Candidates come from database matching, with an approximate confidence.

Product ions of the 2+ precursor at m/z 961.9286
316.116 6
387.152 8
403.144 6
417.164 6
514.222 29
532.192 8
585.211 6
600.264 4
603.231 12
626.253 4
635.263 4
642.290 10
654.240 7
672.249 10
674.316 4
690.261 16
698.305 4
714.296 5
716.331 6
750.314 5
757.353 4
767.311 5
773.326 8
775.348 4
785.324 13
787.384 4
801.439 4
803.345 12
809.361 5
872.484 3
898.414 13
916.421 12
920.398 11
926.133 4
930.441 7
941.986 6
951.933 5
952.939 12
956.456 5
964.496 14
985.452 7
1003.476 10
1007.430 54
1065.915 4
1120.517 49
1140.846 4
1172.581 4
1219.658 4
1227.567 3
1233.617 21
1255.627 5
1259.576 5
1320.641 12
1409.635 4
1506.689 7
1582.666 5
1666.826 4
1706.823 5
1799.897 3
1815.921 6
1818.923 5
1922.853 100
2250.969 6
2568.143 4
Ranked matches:
1. SEAEDASLLSFMQGYM(+15.99)K | 95%
Modified residues: oxidation on M16
Chemical formula: C82H127N19O30S2
Calculated mass: 1921.8438 Da
Bond coverage: 10 of 16
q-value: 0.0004
Protein match: Apolipoprotein C-III (APOC3, P02656)
Residues: 21-37
Peptide ends: one end was not made by the enzyme
Order taken from the database: S1-E4, G14-K17
What each peak is: 316.116 int. AED | 387.152 int. AEDA | 417.164 b4 | 532.192 b5 | 585.211 b6-18 | 603.231 b6 | 642.290 y5 | 672.249 b7-18 | 690.261 b7 | 773.326 y6 | 775.348 a8 | 785.324 b8-18 | 803.345 b8 | 809.361 y14-18^2+ | 898.414 b9-18 | 916.421 b9 | 920.398 y7 | 952.939 precursor-18^2+ | 985.452 b10-18 | 1003.476 b10 | 1007.430 y8 | 1120.517 y9 | 1233.617 y10 | 1320.641 y11 | 1409.635 b13 | 1506.689 y13 | 1922.853 precursor

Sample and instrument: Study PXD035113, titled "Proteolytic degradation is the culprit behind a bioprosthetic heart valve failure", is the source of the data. The sample under study is from Homo sapiens. The sample was digested using trypsin. Mass spectrometer used: maXis.